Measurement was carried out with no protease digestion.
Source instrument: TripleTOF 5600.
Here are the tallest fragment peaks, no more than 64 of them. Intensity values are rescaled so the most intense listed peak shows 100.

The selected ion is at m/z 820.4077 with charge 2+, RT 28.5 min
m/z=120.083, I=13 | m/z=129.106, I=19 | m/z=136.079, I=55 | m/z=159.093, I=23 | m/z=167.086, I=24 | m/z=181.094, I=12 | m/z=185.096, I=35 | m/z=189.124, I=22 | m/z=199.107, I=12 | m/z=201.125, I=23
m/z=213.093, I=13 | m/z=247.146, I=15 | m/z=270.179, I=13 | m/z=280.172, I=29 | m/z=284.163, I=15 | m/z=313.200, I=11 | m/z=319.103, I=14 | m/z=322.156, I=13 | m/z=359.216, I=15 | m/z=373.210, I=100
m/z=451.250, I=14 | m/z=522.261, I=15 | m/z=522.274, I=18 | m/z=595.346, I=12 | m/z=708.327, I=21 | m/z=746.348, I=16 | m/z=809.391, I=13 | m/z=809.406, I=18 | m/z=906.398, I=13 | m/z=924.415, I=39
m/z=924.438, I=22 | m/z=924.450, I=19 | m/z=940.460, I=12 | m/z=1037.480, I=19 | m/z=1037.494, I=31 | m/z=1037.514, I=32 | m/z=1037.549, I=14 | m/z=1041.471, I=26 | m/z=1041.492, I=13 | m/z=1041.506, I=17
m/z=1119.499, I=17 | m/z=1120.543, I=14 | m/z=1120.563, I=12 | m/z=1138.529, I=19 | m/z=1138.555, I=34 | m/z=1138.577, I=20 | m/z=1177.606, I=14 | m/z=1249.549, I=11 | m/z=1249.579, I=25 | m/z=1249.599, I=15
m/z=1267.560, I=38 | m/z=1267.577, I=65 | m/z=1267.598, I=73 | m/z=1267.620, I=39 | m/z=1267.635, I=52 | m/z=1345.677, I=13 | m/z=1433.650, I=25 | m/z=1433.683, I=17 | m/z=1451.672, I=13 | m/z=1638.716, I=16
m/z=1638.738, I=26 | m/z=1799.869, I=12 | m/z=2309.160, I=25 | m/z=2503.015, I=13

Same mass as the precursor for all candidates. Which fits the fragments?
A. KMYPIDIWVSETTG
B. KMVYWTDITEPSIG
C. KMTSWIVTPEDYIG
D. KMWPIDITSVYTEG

B
Ion matches (b and y): 1 for A, 10 for B, 2 for C and 0 for D.

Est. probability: 99%
Fragment assignments:
373.210,y(4)
1267.598,b(10)
1138.555,b(9)
1037.514,b(8)
159.093,imm. W
189.124,y(2)
924.438,b(7)
522.274,b(4)
809.406,b(6)
1433.683,b(12)-H2O
1249.599,b(10)-H2O
359.216,b(3)
1120.543,b(9)-H2O
1451.672,b(12)